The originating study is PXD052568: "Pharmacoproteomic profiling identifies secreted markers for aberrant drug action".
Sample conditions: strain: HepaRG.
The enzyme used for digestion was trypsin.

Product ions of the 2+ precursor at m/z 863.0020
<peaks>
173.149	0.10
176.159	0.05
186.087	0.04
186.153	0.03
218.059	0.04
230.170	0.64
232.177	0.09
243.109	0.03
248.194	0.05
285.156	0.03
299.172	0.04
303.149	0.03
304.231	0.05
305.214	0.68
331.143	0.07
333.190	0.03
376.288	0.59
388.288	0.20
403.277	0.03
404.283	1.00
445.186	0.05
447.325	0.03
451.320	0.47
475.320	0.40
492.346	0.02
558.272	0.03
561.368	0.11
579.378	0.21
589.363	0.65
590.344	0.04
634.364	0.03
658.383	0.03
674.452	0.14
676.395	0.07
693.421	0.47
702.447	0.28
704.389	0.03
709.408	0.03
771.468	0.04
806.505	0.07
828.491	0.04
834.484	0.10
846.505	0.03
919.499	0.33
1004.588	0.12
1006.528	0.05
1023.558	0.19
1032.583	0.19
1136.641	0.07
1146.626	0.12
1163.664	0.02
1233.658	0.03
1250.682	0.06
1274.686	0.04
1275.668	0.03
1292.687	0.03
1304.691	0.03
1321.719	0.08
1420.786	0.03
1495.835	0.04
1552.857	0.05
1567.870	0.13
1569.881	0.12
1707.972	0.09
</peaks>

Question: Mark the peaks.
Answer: 451.32 = y1+ +K(+304.21), 579.38 = y2+ +Q, 693.42 = y3+ +N, 806.51 = y4+ +I, 1023.56 = y6+ +C(+57.02)G, 1136.64 = y7+ +L, 1250.68 = y8+ +N, 1321.72 = y9+ +A, 404.28 = b1+ +(+304.21)-V, 475.32 = b2+ +A, 589.36 = b3+ +N, 702.45 = b4+ +L, 919.50 = b6+ +C(+57.02)G, 1032.58 = b7+ +I, 1146.63 = b8+ +N, 1274.69 = b9+ +Q, 676.40 = y3-NH3+, 846.51 = y5-NH3+, 1006.53 = y6-NH3+, 1233.66 = y8-NH3+, 1304.69 = y9-NH3+, 376.29 = a1+, 447.33 = a2+, 561.37 = a3+, 674.45 = a4+, 1004.59 = a7+, 186.09 = internal AN, 218.06 = internal C(+57.02)G, 243.11 = internal NQ, 285.16 = internal GIN, 299.17 = internal ANL, 331.14 = internal LC(+57.02)G, 445.19 = internal NLC(+57.02)G, 305.21 = whole tag

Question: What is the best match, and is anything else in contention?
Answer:
1. (+304.21)-VANLC(+57.02)GINQK(+304.21) (high)